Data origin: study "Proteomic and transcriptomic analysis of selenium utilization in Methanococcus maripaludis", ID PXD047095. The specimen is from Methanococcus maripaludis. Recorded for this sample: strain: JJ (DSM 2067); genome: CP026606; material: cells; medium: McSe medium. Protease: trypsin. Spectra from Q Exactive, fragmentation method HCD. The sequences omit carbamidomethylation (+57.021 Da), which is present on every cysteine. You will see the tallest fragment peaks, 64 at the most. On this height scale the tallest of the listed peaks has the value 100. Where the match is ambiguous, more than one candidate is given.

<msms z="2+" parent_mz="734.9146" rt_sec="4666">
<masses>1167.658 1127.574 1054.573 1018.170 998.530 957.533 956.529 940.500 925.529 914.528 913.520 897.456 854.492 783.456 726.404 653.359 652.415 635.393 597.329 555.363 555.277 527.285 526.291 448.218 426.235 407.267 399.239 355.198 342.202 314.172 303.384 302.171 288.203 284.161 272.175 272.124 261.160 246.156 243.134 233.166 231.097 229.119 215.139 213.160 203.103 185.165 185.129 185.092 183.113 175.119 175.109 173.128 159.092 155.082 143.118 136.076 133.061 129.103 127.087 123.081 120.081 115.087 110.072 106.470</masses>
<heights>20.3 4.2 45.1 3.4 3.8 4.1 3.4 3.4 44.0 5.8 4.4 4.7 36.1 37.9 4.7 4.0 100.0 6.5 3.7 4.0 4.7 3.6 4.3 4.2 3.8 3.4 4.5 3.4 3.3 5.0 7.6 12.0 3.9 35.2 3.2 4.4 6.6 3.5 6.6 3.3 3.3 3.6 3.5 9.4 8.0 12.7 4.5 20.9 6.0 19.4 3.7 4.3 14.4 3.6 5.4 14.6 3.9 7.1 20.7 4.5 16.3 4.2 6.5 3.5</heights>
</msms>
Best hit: TTVIEAAMPPLVAR, 99%
Mods: none
Calculated mass: 1467.8119 Da
Cleavages seen: 10 of 13
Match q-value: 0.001
Termini: one end was not made by the enzyme
Fragment ions: 175.109 -> a2, 175.119 -> y1, 185.092 -> b2-H2O, 185.165 -> int(VI-CO), 203.103 -> b2, 213.160 -> int(VI), 215.139 -> int(IE-CO), 243.134 -> int(IE), 246.156 -> y2, 272.124 -> int(EAA), 284.161 -> b3-H2O, 302.171 -> b3, 314.172 -> int(IEA), 342.202 -> int(VIE), 407.267 -> int(PPLV), 526.291 -> b5-H2O, 555.363 -> y5, 597.329 -> b6-H2O, 635.393 -> y6-NH3, 652.415 -> y6, 726.404 -> parent-NH3++, 783.456 -> y7, 854.492 -> y8, 925.529 -> y9, 1054.573 -> y10, 1167.658 -> y11